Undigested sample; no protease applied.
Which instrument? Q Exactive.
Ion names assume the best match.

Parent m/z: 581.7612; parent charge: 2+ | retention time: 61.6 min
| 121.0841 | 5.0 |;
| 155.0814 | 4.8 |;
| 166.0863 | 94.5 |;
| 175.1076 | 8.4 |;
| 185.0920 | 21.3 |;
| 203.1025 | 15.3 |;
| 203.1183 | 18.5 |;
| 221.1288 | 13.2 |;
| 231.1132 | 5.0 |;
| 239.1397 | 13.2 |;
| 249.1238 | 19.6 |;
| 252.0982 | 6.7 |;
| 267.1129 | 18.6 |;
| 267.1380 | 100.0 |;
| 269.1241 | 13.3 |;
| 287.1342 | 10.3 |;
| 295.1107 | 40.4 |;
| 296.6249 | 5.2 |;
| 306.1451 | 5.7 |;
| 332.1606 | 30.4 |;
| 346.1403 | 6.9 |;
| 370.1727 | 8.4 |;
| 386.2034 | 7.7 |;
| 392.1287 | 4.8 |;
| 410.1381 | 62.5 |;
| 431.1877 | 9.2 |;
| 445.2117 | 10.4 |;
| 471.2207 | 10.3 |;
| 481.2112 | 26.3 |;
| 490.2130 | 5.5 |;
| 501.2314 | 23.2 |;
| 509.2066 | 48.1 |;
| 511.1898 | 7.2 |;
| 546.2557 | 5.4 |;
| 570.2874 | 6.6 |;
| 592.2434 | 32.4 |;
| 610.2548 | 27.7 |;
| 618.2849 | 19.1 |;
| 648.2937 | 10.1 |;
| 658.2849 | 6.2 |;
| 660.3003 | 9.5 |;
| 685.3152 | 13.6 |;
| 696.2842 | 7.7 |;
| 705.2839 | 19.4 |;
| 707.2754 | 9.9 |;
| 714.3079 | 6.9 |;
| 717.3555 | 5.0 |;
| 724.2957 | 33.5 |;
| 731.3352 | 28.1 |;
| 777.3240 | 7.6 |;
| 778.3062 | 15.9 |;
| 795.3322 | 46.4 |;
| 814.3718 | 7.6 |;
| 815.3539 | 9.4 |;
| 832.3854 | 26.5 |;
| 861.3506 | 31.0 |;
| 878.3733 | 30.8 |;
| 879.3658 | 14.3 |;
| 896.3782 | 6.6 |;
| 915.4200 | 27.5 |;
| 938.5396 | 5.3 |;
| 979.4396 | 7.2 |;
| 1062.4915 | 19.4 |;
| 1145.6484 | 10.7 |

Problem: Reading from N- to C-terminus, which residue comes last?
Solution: F, phenylalanine.

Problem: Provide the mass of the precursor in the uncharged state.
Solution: The m/z less the proton mass (1.00728), all multiplied by 2, is 1161.508 Da.

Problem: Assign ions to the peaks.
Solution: 166.0863 -> y1+ | 175.1076 -> internal-TT-CO | 185.0920 -> internal-TT-H2O | 203.1025 -> internal-TT | 231.1132 -> b2-CH4SO+ | 249.1238 -> y2-H2O+ | 267.1129 -> a2+ | 269.1241 -> internal-TNA-H2O | 287.1342 -> internal-TNA | 295.1107 -> b2+ | 346.1403 -> b3-CH4SO+ | 386.2034 -> internal-VTNA | 392.1287 -> b3-H2O+ | 410.1381 -> b3+ | 445.2117 -> b4-CH4SO+ | 481.2112 -> a4+ | 509.2066 -> b4+ | 546.2557 -> b5-CH4SO+ | 592.2434 -> b5-H2O+ | 610.2548 -> b5+ | 660.3003 -> b6-CH4SO+ | 707.2754 -> b6-NH3+ | 724.2957 -> b6+ | 731.3352 -> b7-CH4SO+ | 777.3240 -> b7-H2O+ | 778.3062 -> b7-NH3+ | 795.3322 -> b7+ | 832.3854 -> b8-CH4SO+ | 878.3733 -> b8-H2O+ | 896.3782 -> b8+

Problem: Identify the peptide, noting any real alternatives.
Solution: M(ox)FDVTNATTF
Estimated probability: 0.99
Other possibilities: none

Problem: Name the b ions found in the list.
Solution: b2, b3, b4, b5, b6, b7 and b8.